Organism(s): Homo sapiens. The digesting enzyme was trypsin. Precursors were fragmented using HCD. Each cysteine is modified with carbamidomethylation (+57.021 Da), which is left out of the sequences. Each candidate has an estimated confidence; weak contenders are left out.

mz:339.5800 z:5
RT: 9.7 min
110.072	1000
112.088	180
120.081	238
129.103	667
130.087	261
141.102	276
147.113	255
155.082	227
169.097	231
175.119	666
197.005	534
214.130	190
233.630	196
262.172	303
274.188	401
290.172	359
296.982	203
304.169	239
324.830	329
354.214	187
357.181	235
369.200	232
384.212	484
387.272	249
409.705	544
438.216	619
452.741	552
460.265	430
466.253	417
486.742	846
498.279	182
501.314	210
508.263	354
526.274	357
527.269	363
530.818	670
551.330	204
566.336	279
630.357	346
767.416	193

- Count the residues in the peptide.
  17 residues in total.

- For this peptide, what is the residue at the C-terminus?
  Arginine (R).

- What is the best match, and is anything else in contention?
  GRGPGTVPPGPGHSHQR
Probability: 99%

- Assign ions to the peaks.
  H immonium 110.072 | y(9)^2 486.742 | y(1) 175.119 | y(8)^2 438.216 | y(7)^2 409.705 | y(4) 527.269 | b(6) 526.274 | b(6)-H2O 508.263 | y(9)^3 324.830 | b(7)-H2O^2 304.169 | y(10)^3 357.181 | b(2) 214.130 | a(6) 498.279 | R-NH3 immonium 112.088

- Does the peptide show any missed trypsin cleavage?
  1 missed: after R2.

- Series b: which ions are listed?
  b2 and b6.

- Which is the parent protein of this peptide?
  Adhesion G protein-coupled receptor B2 (ADGRB2, O60241), residues 786 to 802.

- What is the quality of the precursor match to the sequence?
  Error +4.7 ppm vs. calculated m/z 339.5784.